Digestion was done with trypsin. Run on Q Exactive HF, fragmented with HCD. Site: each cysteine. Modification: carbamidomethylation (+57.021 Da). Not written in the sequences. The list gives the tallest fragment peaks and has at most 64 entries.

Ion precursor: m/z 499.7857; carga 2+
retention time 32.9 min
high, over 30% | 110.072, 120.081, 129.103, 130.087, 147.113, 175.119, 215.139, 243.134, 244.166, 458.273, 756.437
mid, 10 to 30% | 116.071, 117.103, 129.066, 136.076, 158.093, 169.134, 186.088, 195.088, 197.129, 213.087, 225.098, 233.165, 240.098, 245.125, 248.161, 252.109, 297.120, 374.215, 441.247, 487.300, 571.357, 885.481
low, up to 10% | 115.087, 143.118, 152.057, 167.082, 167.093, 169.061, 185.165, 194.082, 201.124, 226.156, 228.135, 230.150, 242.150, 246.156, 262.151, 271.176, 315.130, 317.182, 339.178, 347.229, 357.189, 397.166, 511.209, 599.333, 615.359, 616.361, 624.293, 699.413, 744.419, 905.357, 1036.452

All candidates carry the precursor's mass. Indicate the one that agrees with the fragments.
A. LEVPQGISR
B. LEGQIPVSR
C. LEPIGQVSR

B
Matching the b and y ions to the spectrum gives 5 for A, 8 for B and 5 for C.

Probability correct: 99%
Ion assignments:
458.273: y4
756.437: y7
215.139: a2
175.119: y1
243.134: b2
571.357: y5
441.247: y4-NH3
158.093: y1-NH3
885.481: y8
297.120: EGQ-H2O internal
245.125: y2-NH3
262.151: y2
699.413: y6
315.130: EGQ internal